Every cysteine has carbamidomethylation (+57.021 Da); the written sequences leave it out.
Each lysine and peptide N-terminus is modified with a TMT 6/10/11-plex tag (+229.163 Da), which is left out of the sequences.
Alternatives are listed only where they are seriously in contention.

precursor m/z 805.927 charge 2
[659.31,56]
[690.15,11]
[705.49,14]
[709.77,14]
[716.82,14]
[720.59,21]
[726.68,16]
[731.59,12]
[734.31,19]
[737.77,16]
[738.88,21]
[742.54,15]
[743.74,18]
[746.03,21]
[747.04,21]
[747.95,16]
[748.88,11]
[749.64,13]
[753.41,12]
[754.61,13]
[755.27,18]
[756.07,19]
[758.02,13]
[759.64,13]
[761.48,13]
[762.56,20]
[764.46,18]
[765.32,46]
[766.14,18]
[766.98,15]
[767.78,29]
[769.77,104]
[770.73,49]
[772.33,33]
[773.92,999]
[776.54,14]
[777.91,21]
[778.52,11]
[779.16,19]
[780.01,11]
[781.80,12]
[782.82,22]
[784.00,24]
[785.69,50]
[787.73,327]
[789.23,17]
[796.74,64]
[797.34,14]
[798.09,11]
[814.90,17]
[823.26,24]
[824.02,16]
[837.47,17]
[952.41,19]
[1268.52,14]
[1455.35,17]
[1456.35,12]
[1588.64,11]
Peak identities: none made
Possible sequences: none found
Measured neutral mass: 1609.839 Da

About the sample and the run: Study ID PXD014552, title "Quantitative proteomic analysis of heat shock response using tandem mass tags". Organism of origin: Saccharomyces cerevisiae. Sample conditions: run type: fraction series; method: TMT 2-plex, multinotch SPS-MS3, Orbitrap Fusion; fraction: fraction 16. Expect fragment mass errors of up to 0.5 m/z.